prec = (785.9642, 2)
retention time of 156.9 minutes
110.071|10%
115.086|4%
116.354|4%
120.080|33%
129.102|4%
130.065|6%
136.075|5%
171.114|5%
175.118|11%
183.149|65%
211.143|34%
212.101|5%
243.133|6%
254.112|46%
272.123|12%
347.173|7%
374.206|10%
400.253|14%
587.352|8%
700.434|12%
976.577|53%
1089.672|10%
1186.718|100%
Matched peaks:
  175.118 y1
  587.352 y5
  700.434 y6
  976.577 y8
  1089.672 y9
  1186.718 y10
  272.123 b3
  254.112 b3-H2O
  171.114 internal IG
  183.149 internal PL-CO
  211.143 internal PL
  243.133 internal EL
  374.206 internal PIY
  136.075 Imm-Y
Match: SSPLPIYLIGELLR
P(correct): 0.99
Molecular formula: C74H123N17O20; Theoretical neutral mass: 1569.9130 Da; Precursor mass error: +0.5 ppm; Matched intensity: 81%; Neutral mass: 1569.914 Da; Residues whose order the peaks leave open: S1-P3, Y7-L8, G10-L13

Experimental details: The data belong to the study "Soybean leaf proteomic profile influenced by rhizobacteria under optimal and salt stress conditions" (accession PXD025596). This one is from Glycine max. Experimental condition: material: leaf; setting: growth chamber, vermiculite; time: 28 days after planting. Cleaved with trypsin. Tandem mass spectra were obtained on Q Exactive HF.